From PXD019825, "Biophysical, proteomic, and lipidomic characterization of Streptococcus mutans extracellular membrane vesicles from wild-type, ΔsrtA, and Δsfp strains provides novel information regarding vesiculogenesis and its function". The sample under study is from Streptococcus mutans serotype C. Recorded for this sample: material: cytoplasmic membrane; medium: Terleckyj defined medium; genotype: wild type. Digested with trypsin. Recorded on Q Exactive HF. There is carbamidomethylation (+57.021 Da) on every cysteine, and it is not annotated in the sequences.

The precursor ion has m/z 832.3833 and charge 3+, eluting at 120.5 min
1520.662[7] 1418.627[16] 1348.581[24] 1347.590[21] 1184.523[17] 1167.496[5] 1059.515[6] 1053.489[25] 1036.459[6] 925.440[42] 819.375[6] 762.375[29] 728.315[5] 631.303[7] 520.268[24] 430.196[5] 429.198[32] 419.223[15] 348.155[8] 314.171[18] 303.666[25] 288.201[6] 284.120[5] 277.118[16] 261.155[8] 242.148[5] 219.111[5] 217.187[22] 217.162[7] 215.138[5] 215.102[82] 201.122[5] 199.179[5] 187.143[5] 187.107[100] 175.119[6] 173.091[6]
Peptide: DVVDVFEATTAYMQYNQTGTNK
Reliability: confident
Alternatives: none
Modified residues: none; Bonds covered: 12 of 21; Protein match: Peptide ABC transporter substrate-binding protein (IGS65_006550, A0AAX1K1D8); Position in protein: 289-310; Species: Streptococcus mutans; Measured neutral mass: 2494.128 Da; Order not shown by the fragments: D1-V2, V5-T10, N16-Q17, G19-T20, N21-K22
Interpreted peaks: 173.091 is y3-17^2 | 187.107 is a2 | 215.102 is b2 | 261.155 is y2 | 277.118 is internal FE | 314.171 is b3 | 348.155 is internal FEA | 419.223 is y4 | 429.198 is b4 | 520.268 is y5 | 631.303 is y6-17 | 762.375 is y7 | 925.440 is y8 | 1036.459 is y9-17 | 1053.489 is y9 | 1059.515 is b10-18 | 1167.496 is y10-17 | 1184.523 is y10 | 1347.590 is y11 | 1418.627 is y12